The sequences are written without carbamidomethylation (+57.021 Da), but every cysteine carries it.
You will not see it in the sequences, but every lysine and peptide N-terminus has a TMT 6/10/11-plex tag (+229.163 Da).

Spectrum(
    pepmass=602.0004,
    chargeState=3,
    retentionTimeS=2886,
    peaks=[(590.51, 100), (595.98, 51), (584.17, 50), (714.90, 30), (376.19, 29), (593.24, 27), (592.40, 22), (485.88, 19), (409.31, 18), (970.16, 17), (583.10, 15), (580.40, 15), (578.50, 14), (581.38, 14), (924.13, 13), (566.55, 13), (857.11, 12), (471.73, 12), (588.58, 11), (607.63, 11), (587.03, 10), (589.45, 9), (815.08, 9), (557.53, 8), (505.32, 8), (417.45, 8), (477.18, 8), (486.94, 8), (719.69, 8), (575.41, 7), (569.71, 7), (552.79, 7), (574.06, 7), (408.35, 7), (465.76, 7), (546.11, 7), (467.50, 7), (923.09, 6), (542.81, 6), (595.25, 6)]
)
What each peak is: 376.19 = y1 +K, 417.45 = y5++, 588.58 = y8++ +LDI, 857.11 = b6, 970.16 = b7 +I, 485.88 = b7++, 542.81 = b8++ +N, 714.90 = b11++ +ENT, 574.06 = y3-NH3, 607.63 = y9-H2O++ or b9++, 595.98 = p-H2O+++
Best candidate: ENVGLDINENTK
Match probability: 0.90
Alternatives: none
Molecular formula: C71[13C]8H132N18[15N]2O27
Calculated mass: 1802.9780 Da
Bonds covered: 5 of 11
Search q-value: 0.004
From protein: DENN domain-containing protein 2C (DENND2C, Q68D51)
Species: Homo sapiens
Measured neutral mass: 1802.979 Da

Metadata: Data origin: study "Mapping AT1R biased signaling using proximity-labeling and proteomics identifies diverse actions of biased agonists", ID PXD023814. The sample is from Homo sapiens. Sample details: material: cells (streptavidin-enriched proximity-labeled proteins); genotype: doxycycline-inducible AT1R-APEX overexpression; extract: biotin-streptavidin enrichment; method: TMT multiplexed labeling, Orbitrap. Protease used: trypsin. Frag. method: CID. Fragment m/z values are accurate only to about 0.5.